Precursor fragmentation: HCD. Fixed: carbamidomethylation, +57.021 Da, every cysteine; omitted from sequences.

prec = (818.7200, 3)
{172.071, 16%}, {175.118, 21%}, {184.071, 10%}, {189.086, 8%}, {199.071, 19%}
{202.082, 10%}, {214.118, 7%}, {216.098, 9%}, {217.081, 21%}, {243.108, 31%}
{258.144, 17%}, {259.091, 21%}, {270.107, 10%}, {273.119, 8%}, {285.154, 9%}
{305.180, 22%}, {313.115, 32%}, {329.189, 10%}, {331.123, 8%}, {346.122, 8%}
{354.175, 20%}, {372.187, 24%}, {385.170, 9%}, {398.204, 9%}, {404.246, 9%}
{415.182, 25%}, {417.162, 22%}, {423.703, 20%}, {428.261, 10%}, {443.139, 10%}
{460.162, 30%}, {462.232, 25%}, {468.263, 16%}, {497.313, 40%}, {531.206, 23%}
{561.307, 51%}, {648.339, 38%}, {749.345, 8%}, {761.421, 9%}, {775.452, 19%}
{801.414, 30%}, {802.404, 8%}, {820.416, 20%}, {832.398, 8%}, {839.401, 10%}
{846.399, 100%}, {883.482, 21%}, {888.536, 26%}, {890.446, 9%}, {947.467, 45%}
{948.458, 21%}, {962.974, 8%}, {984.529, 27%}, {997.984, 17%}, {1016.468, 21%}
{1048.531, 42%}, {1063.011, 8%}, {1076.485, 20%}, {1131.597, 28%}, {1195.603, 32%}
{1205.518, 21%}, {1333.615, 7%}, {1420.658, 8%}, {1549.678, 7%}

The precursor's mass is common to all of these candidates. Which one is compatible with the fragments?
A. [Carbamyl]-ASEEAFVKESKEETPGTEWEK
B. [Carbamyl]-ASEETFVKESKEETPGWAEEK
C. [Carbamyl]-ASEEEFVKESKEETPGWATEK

Candidate A. Matched b and y ion counts: 15 for A, 5 for B and 4 for C.

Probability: 90%
Annotation: y3 at 462.232, y6 at 749.345, y7 at 846.399, y7^2 at 423.703, y9 at 1076.485, y10 at 1205.518, y11 at 1333.615, y12 at 1420.658, y13 at 1549.678, y14^2 at 839.401, y17^2 at 997.984, b2 at 202.082, b3 at 331.123, b4 at 460.162, b5 at 531.206, y2-H2O at 258.144, y7-NH3^2 at 415.182, b2-H2O at 184.071, b3-H2O at 313.115, b9-H2O at 1016.468, internal SEE at 346.122, internal ETPG at 385.170, internal SEEA at 417.162